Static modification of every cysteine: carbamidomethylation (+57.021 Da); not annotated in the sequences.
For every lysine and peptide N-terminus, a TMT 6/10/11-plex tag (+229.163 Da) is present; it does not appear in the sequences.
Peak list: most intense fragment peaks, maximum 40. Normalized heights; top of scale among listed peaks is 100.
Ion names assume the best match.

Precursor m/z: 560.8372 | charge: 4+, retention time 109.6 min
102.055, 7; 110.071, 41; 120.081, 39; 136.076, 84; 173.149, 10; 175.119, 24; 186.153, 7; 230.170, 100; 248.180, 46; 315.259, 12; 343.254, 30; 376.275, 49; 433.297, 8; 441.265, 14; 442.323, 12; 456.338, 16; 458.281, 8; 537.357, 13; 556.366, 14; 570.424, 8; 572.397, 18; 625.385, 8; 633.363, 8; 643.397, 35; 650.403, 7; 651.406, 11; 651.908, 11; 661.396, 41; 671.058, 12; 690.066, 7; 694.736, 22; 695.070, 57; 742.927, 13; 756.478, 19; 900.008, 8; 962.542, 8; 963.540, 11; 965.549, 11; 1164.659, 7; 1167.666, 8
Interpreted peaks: 136.076 is Imm-Y; 230.170 is cleaved tag; 315.259 is a1; 343.254 is b1; 376.275 is y1; 441.265 is y8^3+; 442.323 is b2; 537.357 is y6^2+; 556.366 is b3; 572.397 is y3; 625.385 is b4-H2O; 633.363 is y13^3+; 643.397 is b4; 661.396 is y8^2+; 742.927 is y9^2+; 756.478 is b5; 900.008 is y12^2+
Proposed sequence: LVNSLYPEGSKPVK and a sodium ion in place of a proton (+21.982 Da), position not fixed by the fragments, 90%
Organism: Mus musculus | Neutral mass: 2239.320 Da

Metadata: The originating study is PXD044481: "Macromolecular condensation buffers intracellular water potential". Species sampled: Mus musculus. Lysis in urea, Lys-C/trypsin digestion, TMT10plex labelling, pooled, basic pH reverse-phase fractionation into 18 fractions, nanoLC-MS/MS on Q Exactive Plus, data-dependent acquisition. Conditions of this sample: material: primary lung fibroblasts; tmt channels: control, hypoosmotic, hyperosmotic, low temperature, high temperature (duplicates) mixed in one run. Enzyme: trypsin. Acquired with HCD fragmentation.